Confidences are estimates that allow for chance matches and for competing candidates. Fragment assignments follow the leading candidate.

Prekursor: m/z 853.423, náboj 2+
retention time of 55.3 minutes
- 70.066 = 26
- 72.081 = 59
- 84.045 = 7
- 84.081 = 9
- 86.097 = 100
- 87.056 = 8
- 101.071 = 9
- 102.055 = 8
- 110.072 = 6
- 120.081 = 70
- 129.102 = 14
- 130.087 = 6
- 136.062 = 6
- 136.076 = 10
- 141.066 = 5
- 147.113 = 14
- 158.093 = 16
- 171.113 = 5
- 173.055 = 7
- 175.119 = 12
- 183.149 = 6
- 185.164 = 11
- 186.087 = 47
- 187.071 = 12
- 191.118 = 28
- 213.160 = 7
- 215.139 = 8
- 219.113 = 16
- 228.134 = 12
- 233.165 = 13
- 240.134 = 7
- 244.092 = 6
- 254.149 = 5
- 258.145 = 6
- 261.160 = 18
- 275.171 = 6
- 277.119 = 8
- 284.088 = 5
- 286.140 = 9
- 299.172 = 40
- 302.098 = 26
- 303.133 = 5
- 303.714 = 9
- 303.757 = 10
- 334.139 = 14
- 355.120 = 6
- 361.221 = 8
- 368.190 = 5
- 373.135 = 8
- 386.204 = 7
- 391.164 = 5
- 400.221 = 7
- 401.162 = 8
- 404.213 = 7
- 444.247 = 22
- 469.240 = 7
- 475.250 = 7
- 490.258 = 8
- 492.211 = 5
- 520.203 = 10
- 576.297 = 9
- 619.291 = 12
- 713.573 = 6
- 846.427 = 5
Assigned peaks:
  175.12 y1 +R
  361.22 y3 +SV
  490.26 y4 +E
  846.43 y7 +NIE
  219.11 b2 +FA
  334.14 b3 +D
  391.16 b4 +G
  520.20 b5 +E
  158.09 y1-NH3
  191.12 a2
  492.21 a5
  244.09 ADG internal
  284.09 DGE-H2O internal
  286.14 GEV internal
  302.10 DGE internal
  373.14 ADGE internal
  72.08 V immonium
  84.05 E-H2O immonium
  86.10 L/I immonium
  87.06 N immonium
  101.07 Q immonium
  102.06 E immonium
  120.08 F immonium
Candidate: FADGEVQINIEESVR
Confidence in the match: 99%
Other contenders: none close
Formula: C73H116N20O27
Calculated monoisotopic mass: 1704.8319 Da
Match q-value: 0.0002
Organism: Fructobacillus tropaeoli
Precursor neutral mass: 1704.831 Da
Order not shown by the fragments: F1-A2, V6-I8, N9-E11, S13-V14
Probably co-isolated: NAITSLGGFGPITAEQK/2 at m/z 852.45, with y1 147.11, b2 186.09, y2 275.17, b3 299.17, b4 400.22, y3 404.21, y4 475.25, y5 576.30

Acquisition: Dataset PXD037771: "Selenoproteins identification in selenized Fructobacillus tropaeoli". Sample source (organism): Fructobacillus tropaeoli. Proteins were proteolysed with trypsin. Acquired on Q Exactive HF with HCD.